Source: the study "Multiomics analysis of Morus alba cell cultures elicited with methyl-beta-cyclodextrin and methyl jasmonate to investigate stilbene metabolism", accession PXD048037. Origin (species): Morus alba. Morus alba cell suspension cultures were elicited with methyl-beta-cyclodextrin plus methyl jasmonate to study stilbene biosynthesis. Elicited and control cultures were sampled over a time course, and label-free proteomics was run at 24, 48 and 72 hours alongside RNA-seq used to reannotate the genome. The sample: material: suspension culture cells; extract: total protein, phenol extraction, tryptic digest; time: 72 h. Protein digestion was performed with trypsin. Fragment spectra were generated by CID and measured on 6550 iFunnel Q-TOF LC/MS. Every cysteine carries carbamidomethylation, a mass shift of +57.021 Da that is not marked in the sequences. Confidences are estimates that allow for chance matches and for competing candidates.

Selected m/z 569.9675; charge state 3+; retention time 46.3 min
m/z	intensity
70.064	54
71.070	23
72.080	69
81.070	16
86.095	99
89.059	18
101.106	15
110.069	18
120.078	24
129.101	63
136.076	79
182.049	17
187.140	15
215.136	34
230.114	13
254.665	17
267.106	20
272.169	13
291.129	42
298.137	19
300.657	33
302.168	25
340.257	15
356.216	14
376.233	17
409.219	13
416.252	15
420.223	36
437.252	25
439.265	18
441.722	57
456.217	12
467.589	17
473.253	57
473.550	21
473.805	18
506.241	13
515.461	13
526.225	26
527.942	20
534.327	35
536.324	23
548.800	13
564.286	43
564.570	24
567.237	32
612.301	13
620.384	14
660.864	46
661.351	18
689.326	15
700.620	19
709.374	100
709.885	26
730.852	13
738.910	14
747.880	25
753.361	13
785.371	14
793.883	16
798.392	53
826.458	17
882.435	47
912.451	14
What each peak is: no assignments
Rank 1: unknown
Measured neutral mass: 1706.881 Da